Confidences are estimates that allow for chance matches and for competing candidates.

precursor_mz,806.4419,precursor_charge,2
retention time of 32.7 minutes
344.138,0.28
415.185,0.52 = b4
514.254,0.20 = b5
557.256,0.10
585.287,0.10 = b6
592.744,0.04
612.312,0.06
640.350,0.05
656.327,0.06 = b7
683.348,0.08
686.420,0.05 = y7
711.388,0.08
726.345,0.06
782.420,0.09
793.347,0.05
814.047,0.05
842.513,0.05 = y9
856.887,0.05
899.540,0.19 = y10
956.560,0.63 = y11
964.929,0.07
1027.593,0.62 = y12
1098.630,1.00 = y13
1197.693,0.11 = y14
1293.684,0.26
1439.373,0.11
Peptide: DVEAVAAGGGVQAAVAVK
Estimated probability: 90%
Other candidates: none
Theoretical neutral mass: 1610.8628 Da | Share of listed intensity explained: 71% | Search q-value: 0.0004 | Precursor neutral mass: 1610.869 Da | Residues whose order the peaks leave open: D1-A4, G10-V11, Q12-K18

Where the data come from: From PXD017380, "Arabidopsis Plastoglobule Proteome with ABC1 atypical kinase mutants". The sample was sourced from Arabidopsis thaliana. Sample details: strain: Col-0; time: 2.5 weeks growth; medium: soil, 16 hour photoperiod. Protein digestion was performed with trypsin. The spectra were recorded on Q Exactive.